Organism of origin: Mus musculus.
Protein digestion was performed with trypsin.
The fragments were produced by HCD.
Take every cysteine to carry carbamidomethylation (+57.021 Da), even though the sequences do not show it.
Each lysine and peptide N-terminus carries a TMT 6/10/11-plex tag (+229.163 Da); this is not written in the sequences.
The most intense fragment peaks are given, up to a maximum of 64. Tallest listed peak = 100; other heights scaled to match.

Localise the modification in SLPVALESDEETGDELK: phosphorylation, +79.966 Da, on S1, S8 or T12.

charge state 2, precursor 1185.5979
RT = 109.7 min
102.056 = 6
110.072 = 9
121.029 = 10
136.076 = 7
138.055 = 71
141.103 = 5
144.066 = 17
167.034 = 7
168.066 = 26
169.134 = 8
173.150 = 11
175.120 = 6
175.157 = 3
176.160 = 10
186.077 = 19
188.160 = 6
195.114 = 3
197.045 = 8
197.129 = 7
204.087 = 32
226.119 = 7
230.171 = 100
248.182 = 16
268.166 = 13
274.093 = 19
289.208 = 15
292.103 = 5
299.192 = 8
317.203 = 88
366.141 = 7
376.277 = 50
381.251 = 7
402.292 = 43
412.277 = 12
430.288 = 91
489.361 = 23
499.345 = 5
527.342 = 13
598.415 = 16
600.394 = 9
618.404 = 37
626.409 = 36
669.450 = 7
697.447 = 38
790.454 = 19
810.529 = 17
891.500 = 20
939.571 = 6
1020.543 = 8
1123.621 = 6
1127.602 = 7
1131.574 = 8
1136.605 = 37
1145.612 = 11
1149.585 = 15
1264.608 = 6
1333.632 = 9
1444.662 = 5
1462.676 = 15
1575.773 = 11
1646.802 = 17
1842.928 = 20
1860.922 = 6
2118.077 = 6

With the modification on S8 there is a fit to y6 at 891.500, y7 at 1020.543 and y8 at 1149.585; with it on T12 there is not. With the modification on S8 there is a fit to b1 at 317.203, b2 at 430.288 and b5 at 697.447; with it on S1 there is not. It is on S8, making the peptide SLPVALES[Phospho]DEETGDELK.

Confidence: confident, 99%
Assigned peaks: y1 at 376.277, y2 at 489.361, y3 at 618.404, y5 at 790.454, y6 at 891.500, y7 at 1020.543, y8 at 1149.585, y9 at 1264.608, b1 at 317.203, b2 at 430.288, b3 at 527.342, b4 at 626.409, b5 at 697.447, b6 at 810.529, b7 at 939.571, y3-H2O at 600.394, y8-H2O at 1131.574, y10-H3PO4 at 1333.632, y11-H3PO4 at 1462.676, y12-H3PO4 at 1575.773, y13-H3PO4 at 1646.802, y15-H3PO4 at 1842.928, b2-H2O at 412.277, b9-H3PO4 at 1123.621, a1 at 289.208, a2 at 402.292, a3 at 499.345, a4 at 598.415, a5 at 669.450, precursor-H3PO4²⁺ at 1136.605, internal-PV-CO at 169.134, internal-PV at 197.129, internal-PVA at 268.166, internal-LPVA at 381.251, imm E at 102.056, cleaved tag at 230.171